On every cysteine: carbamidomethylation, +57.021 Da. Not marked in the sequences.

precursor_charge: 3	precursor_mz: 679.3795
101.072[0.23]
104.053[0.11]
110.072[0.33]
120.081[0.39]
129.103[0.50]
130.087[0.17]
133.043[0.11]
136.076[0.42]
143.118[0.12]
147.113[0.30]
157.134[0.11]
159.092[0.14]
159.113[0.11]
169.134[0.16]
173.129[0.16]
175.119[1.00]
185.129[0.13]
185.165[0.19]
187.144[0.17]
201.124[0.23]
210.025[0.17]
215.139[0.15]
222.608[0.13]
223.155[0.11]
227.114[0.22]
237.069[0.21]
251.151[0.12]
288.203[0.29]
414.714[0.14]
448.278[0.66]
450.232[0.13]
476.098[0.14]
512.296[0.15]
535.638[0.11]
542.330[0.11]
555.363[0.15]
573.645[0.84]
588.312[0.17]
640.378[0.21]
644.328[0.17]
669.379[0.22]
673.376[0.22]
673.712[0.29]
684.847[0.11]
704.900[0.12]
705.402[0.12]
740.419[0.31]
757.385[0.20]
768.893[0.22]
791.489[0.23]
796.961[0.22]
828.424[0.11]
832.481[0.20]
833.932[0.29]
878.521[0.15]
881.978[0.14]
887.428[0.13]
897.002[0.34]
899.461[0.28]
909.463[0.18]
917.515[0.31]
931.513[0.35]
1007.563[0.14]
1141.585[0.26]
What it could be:
1. SREALAEAALESPRPALVR | 99%
Modifications: none
Molecular formula: C87H150N28O28
Calculated mass: 2035.1174 Da
Mass error: -0.4 ppm
Backbone bonds with an ion: 12 of 18
Measured neutral mass: 2035.117 Da
Interpreted peaks:
157.13	AL-CO internal
175.12	y1
185.13	AL internal
227.11	b2-NH3
414.71	b8++
448.28	y8++
450.23	b9++
555.36	y5
640.38	y12++
673.38	prec-H2O+++
673.71	prec-NH3+++
704.90	y13++
705.40	y13++ isotope
740.42	y14++
757.39	b7
791.49	y7-NH3
796.96	y15++
828.42	b8
832.48	y16++
878.52	y8-NH3
881.98	b17++
897.00	y17++
899.46	b9
931.51	b18++
1007.56	y9-NH3
1141.59	b11

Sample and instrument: The sample was obtained from Homo sapiens. Sample details: material: bladder tissue; method: LC-MS/MS, Q Exactive HF. Frag. method: HCD.